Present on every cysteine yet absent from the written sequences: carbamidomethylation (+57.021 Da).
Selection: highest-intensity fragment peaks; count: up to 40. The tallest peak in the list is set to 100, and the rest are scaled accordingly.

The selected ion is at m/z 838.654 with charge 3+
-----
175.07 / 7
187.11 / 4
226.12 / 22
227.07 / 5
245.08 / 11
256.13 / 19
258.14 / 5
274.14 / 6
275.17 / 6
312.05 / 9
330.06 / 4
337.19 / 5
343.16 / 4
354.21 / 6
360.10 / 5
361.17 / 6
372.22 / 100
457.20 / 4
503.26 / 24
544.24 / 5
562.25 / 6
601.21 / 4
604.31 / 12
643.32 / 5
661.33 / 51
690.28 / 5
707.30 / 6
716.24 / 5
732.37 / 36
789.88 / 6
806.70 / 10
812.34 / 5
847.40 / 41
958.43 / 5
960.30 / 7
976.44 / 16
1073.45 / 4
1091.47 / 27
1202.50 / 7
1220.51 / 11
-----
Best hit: SSVSNSYSAS[Phospho]DEEDEDAGTMPQK [80%]; else SSVSNSYS[Phospho]ASDEEDEDAGTMPQK [15%]
These differ only in where the modification sits.
Annotated peaks (best match): b2 at 175.07, int SV at 187.11, int PQ at 226.12, int DE-H2O at 227.07, int DE at 245.08, b3-H2O at 256.13, y2-NH3 at 258.14, b3 at 274.14, y2 at 275.17, b4-H2O at 343.16, y3-H2O at 354.21, int DED at 360.10, b4 at 361.17, y3 at 372.22, b5-H2O at 457.20, y4 at 503.26, b6-H2O at 544.24, b6 at 562.25, y5 at 604.31, y6-H2O at 643.32, y6 at 661.33, b7-H2O at 707.30, y7 at 732.37, b8 at 812.34, y8 at 847.40, y9-H2O at 958.43, y9 at 976.44, y10-H2O at 1073.45, y10 at 1091.47, y11-H2O at 1202.50, y11 at 1220.51

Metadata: The study's record names Saccharomyces cerevisiae and Homo sapiens. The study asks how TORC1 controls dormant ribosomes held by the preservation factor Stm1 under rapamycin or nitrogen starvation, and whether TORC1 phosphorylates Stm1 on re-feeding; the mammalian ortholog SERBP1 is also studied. Which instrument? Orbitrap Fusion Lumos.